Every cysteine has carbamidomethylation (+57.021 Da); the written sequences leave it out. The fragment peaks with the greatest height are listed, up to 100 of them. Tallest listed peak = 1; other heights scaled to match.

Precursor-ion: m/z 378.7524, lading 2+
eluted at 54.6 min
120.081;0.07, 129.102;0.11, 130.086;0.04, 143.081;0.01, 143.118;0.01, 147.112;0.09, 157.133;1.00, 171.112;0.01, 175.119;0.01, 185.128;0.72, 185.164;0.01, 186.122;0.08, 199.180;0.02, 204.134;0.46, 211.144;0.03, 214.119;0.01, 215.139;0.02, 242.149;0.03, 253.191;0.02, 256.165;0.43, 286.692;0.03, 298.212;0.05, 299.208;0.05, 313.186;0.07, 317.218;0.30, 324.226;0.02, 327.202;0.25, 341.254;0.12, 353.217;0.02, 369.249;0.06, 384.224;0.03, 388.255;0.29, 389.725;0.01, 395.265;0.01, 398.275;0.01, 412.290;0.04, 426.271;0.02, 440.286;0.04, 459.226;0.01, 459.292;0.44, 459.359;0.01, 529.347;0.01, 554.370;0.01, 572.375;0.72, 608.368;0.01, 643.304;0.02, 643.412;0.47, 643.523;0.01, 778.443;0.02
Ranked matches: {"LALAAIGK": "99%"}
Modified residues: none | Chemical formula: C35H65N9O9 | Explained intensity: 93% | Order not shown by the fragments: none
Fragment matches: 157.133 -> a2, 572.375 -> y6, 185.128 -> b2, 643.412 -> y7, 204.134 -> y2, 459.292 -> y5, 256.165 -> int ALA, 317.218 -> y3, 388.255 -> y4, 327.202 -> int ALAA, 341.254 -> a4, 129.102 -> y1-H2O, 147.112 -> y1, 186.122 -> y2-H2O, 313.186 -> int AAIG, 369.249 -> b4, 298.212 -> b3, 299.208 -> y3-H2O, 412.290 -> a5, 440.286 -> b5, 130.086 -> y1-NH3, 286.692 -> y6(2+), 242.149 -> int AIG, 143.081 -> int AA, 143.118 -> int IG-CO, 171.112 -> int IG

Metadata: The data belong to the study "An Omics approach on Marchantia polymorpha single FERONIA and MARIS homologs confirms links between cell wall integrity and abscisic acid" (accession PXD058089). Species of origin: Marchantia polymorpha. Sample conditions: run type: fraction series; material: thallus with rhizoids; pooled conditions: Tak-1, Tak-2, Mpfer-1, Mpmri-1; extract: strong cation exchange fractionation; fraction: SCX fraction 8. The protease here was trypsin. The instrument in this experiment was Q Exactive Plus; ions were fragmented by HCD.